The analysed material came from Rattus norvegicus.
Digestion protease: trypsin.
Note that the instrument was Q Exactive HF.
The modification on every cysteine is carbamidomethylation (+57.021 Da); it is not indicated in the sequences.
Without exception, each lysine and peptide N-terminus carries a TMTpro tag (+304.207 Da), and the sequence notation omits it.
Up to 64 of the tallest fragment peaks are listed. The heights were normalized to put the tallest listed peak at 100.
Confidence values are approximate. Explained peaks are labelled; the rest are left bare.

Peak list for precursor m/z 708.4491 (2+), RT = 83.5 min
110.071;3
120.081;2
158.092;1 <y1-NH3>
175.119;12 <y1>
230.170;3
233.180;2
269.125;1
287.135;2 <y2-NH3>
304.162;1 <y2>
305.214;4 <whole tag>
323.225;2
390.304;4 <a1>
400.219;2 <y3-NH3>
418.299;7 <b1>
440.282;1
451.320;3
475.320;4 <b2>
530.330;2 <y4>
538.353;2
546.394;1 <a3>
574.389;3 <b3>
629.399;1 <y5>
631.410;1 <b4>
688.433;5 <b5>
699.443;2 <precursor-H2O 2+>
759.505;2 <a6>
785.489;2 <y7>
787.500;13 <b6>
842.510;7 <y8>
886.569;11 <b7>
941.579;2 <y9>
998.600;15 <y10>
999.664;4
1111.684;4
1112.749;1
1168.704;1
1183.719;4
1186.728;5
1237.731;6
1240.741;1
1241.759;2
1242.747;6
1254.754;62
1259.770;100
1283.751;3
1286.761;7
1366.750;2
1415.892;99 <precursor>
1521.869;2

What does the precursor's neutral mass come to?
Neutral mass: 1414.884 Da; formula: (m/z − 1.00728) × 2.

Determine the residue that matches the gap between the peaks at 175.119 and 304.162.
The difference is 129.043, which corresponds to glutamate (E), residue mass 129.043.

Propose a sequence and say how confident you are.
LGVGGVVLLER (99%)

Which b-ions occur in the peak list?
b1, b2, b3, b4, b5, b6 and b7.

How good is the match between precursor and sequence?
The calculated value is m/z 708.4489, and the resulting error is +0.3 ppm.

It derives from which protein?
Sarcosine dehydrogenase, mitochondrial (Sardh, Q64380), residues 89 to 99.